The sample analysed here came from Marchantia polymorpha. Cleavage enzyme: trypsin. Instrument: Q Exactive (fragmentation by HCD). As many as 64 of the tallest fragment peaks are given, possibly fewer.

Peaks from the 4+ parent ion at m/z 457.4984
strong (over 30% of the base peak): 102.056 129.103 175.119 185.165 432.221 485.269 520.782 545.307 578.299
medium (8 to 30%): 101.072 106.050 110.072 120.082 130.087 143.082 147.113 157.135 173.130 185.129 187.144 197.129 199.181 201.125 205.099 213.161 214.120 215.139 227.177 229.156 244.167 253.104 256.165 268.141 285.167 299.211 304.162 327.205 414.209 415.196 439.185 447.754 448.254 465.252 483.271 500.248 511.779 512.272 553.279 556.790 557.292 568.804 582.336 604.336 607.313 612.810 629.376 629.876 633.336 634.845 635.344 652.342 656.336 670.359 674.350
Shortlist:
- QRPTVSKQDLEIQER [0.99]
Molecular formula: C76H131N25O27; Theoretical neutral mass: 1825.9646 Da; Bond coverage: 9 of 14; From protein: Vesicle-fusing ATPase (AXG93_1847s1450, A0A176VH70); Organism: Marchantia polymorpha; Observed mass: 1825.964 Da; Order taken from the database: Q1-R2, P3-T4, S6-D9
Labelled peaks:
101.072 → a1+
102.056 → immonium E
175.119 → y1+
268.141 → b2-NH3+
285.167 → b2+
304.162 → y2+
414.209 → y3-H2O+
415.196 → y3-NH3+
432.221 → y3+
465.252 → b4-H2O+
483.271 → b4+
511.779 → b9-H2O++
512.272 → b9-NH3++
520.782 → b9++
545.307 → y4+
568.804 → b10-NH3++
582.336 → b5+
633.336 → b11-NH3++
652.342 → b6-NH3+
656.336 → y5-H2O+
674.350 → y5+